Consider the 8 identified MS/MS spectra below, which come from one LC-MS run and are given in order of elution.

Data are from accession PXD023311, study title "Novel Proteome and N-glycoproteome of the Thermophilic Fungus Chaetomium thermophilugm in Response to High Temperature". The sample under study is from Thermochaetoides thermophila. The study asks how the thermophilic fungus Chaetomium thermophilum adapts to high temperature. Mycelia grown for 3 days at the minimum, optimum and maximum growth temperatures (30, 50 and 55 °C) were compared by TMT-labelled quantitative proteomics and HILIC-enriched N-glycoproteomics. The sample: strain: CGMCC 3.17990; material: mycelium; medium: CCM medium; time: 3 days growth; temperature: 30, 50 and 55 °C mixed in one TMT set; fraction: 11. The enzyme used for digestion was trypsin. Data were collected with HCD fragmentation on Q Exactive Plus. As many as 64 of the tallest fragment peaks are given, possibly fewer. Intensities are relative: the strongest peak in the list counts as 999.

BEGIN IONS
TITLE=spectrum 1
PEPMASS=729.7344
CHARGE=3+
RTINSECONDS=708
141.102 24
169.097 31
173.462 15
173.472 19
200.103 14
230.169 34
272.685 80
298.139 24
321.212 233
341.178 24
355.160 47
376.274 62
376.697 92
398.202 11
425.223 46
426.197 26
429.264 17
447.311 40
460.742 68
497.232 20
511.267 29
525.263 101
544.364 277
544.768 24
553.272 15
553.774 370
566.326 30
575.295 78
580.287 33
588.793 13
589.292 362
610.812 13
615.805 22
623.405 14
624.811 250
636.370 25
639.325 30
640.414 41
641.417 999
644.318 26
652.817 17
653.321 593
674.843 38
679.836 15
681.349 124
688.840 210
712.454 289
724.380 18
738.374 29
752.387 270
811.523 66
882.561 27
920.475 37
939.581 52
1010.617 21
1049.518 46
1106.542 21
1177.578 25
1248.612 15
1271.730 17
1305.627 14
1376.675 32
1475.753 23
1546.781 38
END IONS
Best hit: (+229.16)-AQHDAPAEGAAGAVAPPAK(+229.16)
Conf.: 0.99
Theoretical neutral mass: 2186.1850 Da
Order not fixed by the main ion series: A1-Q2
Peak assignments: 141.102 int AP-CO, 169.097 int AP, 200.103 int GAA, 230.169 tag ion, 272.685 y3^2, 298.139 int PAE, 321.212 y4^2, 341.178 b4^2, 355.160 int DAPA, 376.274 y1, 376.697 b5^2, 425.223 b6^2, 426.197 int PAEGA, 429.264 b2, 447.311 y2, 460.742 b7^2, 497.232 int PAEGAA, 525.263 b8^2, 544.364 y3, 544.768 b9-H2O^2, 553.774 b9^2, 566.326 b3, 580.287 b10-H2O^2, 589.292 b10^2, 615.805 b11-H2O^2, 623.405 y4-H2O, 624.811 b11^2, 641.417 y4, 644.318 b12-H2O^2, 653.321 b12^2, 679.836 b13-H2O^2, 681.349 b4, 688.840 b13^2, 712.454 y5, 738.374 b14^2, 752.387 b5, 811.523 y6, 882.561 y7, 920.475 b7, 939.581 y8, 1010.617 y9, 1049.518 b8, 1106.542 b9, 1177.578 b10, 1248.612 b11, 1305.627 b12, 1376.675 b13, 1475.753 b14, 1546.781 b15

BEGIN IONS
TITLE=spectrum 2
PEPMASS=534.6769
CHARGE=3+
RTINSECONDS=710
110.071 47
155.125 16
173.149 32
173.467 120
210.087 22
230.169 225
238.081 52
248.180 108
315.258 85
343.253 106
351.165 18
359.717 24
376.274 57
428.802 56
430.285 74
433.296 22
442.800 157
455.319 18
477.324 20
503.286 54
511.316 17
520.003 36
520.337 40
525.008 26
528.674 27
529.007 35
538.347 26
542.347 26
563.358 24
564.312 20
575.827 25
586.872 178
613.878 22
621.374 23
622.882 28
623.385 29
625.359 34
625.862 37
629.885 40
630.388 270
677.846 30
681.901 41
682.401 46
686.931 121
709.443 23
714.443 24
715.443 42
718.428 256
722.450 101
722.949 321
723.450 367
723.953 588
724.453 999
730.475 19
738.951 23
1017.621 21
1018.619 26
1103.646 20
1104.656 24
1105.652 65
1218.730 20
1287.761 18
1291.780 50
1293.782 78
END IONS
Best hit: (+229.16)-ISPK(+229.16)PGSTK(+229.16)
Conf.: 0.99
Theoretical neutral mass: 1601.0121 Da
Order not fixed by the main ion series: G6-S7
Peak assignments: 230.169 tag ion, 315.258 a1, 343.253 b1, 359.717 y5^2, 376.274 y1, 430.285 b2, 442.800 b4^2, 477.324 y2, 528.674 p-H2O^3, 529.007 p-H2O^3 M+1, 538.347 y6^2, 542.347 int SPK(+229.16), 563.358 b7^2, 586.872 y7^2, 613.878 b8^2, 621.374 y4, 630.388 y8^2, 718.428 y5

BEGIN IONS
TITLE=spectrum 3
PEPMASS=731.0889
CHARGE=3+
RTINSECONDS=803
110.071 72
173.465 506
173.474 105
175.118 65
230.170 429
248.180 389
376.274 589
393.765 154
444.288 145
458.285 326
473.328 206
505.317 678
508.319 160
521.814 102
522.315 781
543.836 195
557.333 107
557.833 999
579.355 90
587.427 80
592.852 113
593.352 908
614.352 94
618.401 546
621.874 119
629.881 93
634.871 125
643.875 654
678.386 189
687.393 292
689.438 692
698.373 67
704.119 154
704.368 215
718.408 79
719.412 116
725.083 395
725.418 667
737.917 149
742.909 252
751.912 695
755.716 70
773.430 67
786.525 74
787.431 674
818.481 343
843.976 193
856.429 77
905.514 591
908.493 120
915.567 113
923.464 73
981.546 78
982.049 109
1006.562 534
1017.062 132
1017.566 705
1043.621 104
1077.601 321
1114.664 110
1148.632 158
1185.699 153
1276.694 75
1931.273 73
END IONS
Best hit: (+229.16)-K(+229.16)AQEQAATSEAIEK(+229.16)
Conf.: 0.99
Theoretical neutral mass: 2190.2464 Da
Order not fixed by the main ion series: A2-Q3
Peak assignments: 230.170 tag ion, 376.274 y1, 393.765 b3^2, 458.285 b4^2, 505.317 y2, 522.315 b5^2, 557.833 b6^2, 587.427 b1, 593.352 b7^2, 618.401 y3, 634.871 b8-H2O^2, 643.875 b8^2, 678.386 b9-H2O^2, 687.393 b9^2, 689.438 y4, 725.083 p-H2O^3, 725.418 p-NH3^3, 742.909 b10-H2O^2, 751.912 b10^2, 786.525 b3, 787.431 b11^2, 818.481 y5, 843.976 b12^2, 905.514 y6, 908.493 b13^2, 915.567 b4, 1006.562 y7, 1043.621 b5, 1077.601 y8, 1114.664 b6, 1148.632 y9, 1185.699 b7, 1276.694 y10

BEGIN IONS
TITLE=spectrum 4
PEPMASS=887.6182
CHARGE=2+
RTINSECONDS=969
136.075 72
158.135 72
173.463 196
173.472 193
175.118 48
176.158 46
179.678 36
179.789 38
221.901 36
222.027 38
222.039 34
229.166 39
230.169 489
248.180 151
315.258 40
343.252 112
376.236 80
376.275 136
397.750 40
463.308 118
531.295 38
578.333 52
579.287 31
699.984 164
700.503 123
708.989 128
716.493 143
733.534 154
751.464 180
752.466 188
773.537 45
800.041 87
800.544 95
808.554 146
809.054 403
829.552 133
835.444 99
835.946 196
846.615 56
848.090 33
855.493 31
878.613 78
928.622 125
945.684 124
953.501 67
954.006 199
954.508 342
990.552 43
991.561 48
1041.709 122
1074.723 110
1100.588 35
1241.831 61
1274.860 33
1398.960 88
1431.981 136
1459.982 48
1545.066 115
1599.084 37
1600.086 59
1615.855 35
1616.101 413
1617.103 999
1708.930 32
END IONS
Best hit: (+229.16)-IK(+229.16)EVIK(+229.16)K(+229.16)
Conf.: 0.99
Theoretical neutral mass: 1773.2263 Da
Order not fixed by the main ion series: none
Peak assignments: 230.169 tag ion, 315.258 a1, 343.252 b1, 376.275 y1, 699.984 b6^2, 700.503 b2, 716.493 y6^2, 733.534 y2, 829.552 b3, 846.615 y3, 878.613 p-H2O^2, 928.622 b4, 945.684 y4, 1041.709 b5, 1074.723 y5, 1398.960 b6, 1431.981 y6

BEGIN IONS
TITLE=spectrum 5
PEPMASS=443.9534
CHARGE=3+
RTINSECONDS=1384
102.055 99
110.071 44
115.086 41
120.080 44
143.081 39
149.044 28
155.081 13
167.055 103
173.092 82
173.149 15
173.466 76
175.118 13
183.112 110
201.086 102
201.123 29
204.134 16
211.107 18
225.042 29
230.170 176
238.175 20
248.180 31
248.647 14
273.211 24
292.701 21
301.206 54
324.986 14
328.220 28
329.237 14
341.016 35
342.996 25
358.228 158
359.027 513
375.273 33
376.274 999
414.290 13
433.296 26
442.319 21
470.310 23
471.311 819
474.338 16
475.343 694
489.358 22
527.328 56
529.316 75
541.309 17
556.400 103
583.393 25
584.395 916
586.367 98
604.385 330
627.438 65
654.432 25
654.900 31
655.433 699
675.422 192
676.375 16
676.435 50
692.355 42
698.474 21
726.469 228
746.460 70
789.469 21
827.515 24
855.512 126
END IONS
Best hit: (+229.16)-AGLLAAEVK(+229.16)
Conf.: 0.99
Theoretical neutral mass: 1328.8433 Da
Order not fixed by the main ion series: none
Peak assignments: 102.055 imm E, 115.086 int AA-CO, 143.081 int AA, 173.092 int AE-CO, 201.086 int AE, 230.170 tag ion, 238.175 y2^2, 273.211 a1, 301.206 b1, 358.228 b2, 376.274 y1, 471.311 b3, 475.343 y2, 556.400 a4, 584.395 b4, 604.385 y3, 627.438 a5, 655.433 b5, 675.422 y4, 698.474 a6, 726.469 b6, 746.460 y5, 827.515 a7, 855.512 b7

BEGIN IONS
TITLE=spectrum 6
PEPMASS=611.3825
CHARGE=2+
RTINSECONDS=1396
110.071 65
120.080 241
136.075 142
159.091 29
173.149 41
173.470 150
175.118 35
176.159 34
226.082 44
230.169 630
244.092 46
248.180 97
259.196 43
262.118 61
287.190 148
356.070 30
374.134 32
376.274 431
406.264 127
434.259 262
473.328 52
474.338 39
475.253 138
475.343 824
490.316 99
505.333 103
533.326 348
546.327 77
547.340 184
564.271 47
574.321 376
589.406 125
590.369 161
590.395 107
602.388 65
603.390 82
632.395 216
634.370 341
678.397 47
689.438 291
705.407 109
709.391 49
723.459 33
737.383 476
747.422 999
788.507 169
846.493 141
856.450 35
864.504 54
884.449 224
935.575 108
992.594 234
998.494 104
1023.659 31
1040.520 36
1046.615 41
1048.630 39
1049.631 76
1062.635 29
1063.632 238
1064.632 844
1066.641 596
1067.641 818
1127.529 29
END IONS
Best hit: (+229.16)-GFVVDVK(+229.16)
Conf.: 0.99
Theoretical neutral mass: 1220.7535 Da
Order not fixed by the main ion series: none
Peak assignments: 120.080 imm F, 230.169 tag ion, 259.196 a1, 287.190 b1, 376.274 y1, 406.264 a2, 434.259 b2, 475.343 y2, 505.333 a3, 533.326 b3, 590.369 y3, 632.395 b4, 689.438 y4, 747.422 b5, 788.507 y5, 846.493 b6, 935.575 y6

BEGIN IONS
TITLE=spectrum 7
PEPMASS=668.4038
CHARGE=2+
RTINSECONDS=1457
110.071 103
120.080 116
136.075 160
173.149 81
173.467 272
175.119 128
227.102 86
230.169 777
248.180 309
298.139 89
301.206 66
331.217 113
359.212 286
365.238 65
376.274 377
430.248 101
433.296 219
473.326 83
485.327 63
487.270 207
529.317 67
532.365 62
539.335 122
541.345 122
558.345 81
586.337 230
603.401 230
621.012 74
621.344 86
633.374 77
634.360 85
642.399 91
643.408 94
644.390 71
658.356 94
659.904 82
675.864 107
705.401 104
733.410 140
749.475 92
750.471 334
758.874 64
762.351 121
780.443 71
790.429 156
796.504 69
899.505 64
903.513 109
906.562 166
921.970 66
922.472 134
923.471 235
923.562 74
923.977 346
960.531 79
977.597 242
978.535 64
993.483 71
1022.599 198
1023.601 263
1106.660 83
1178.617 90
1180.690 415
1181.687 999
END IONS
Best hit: (+229.16)-EAGVFGLGK(+229.16)
Conf.: 0.99
Theoretical neutral mass: 1334.7964 Da
Order not fixed by the main ion series: none
Peak assignments: 120.080 imm F, 230.169 tag ion, 331.217 a1, 359.212 b1, 376.274 y1, 430.248 b2, 433.296 y2, 487.270 b3, 558.345 a4, 586.337 b4, 603.401 y4, 733.410 b5, 750.471 y5, 790.429 b6, 903.513 b7, 906.562 y7, 960.531 b8, 977.597 y8
Apparently also in the isolation window: (+229.16)-TTTTATTAPEAALGVLPR/3 at m/z 667.38, with 175.119 y1, 541.345 y5, 634.360 b4, 705.401 b5, 796.504 y8, 978.535 b8, 1022.599 y10

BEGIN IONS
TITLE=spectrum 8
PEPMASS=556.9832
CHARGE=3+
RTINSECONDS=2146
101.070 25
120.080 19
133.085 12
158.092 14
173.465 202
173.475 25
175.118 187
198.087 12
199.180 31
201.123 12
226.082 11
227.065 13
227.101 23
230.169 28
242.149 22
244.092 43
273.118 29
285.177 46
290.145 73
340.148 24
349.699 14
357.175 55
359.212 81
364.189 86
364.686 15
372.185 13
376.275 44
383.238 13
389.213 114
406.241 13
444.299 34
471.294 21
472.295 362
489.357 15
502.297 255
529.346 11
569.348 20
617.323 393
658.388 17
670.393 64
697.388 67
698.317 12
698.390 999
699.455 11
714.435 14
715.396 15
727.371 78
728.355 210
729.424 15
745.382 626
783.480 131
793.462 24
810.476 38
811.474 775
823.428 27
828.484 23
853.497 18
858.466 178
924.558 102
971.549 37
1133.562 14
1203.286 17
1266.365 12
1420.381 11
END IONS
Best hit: (+229.16)-ELPELIQDLVDR
Conf.: 0.99
Theoretical neutral mass: 1667.9297 Da
Order not fixed by the main ion series: none
Peak assignments: 101.070 imm Q, 158.092 y1-NH3, 175.118 y1, 227.101 int PE, 230.169 tag ion, 242.149 int IQ, 244.092 int QD, 273.118 y2-NH3, 290.145 y2, 357.175 int IQD, 359.212 b1, 364.189 y6-H2O^2, 372.185 y3-NH3, 389.213 y3, 444.299 a2, 472.295 b2, 502.297 y4, 569.348 b3, 617.323 y5, 670.393 a4, 698.390 b4, 727.371 y6-H2O, 728.355 y6-NH3, 745.382 y6, 783.480 a5, 793.462 b5-H2O, 811.474 b5, 858.466 y7, 924.558 b6, 971.549 y8